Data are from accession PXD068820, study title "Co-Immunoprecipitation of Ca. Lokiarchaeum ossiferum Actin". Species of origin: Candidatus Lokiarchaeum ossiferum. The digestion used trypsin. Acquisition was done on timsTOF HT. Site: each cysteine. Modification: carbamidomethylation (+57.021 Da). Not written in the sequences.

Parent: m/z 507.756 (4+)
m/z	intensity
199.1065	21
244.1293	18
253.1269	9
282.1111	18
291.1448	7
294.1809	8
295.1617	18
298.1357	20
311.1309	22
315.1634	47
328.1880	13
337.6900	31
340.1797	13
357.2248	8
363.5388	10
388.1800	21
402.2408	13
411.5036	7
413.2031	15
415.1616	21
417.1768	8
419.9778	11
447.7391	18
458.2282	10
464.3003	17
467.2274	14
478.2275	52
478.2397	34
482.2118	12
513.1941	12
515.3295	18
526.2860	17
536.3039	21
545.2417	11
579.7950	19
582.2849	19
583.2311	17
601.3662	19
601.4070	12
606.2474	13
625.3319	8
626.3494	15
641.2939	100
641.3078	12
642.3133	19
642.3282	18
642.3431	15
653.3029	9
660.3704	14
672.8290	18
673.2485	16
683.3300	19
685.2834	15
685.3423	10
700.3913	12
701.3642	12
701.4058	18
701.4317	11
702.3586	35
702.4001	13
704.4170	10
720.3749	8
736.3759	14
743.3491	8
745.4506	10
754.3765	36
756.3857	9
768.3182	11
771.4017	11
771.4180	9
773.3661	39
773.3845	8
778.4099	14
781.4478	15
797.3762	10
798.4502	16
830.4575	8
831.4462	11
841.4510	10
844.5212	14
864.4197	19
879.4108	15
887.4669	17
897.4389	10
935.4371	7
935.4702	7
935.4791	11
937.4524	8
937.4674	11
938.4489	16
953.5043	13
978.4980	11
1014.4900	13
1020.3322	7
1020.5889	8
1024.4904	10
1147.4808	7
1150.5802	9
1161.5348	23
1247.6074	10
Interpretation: RHPYFYAPELLYYAN[-17.0265]K
Conf.: 0.75
Measured neutral mass: 2026.995 Da
Fragment assignments:
ion	m/z
y5	641.2939
y4	478.2275
y3	315.1634
y6	754.3765
b9	1161.5348
y3-17	298.1357
b6	864.4197
b5-18	683.3300
y2	244.1293
b8-18	1014.4900
b5	701.3642
int. YFYA	545.2417
y8-18	978.4980
b7	935.4371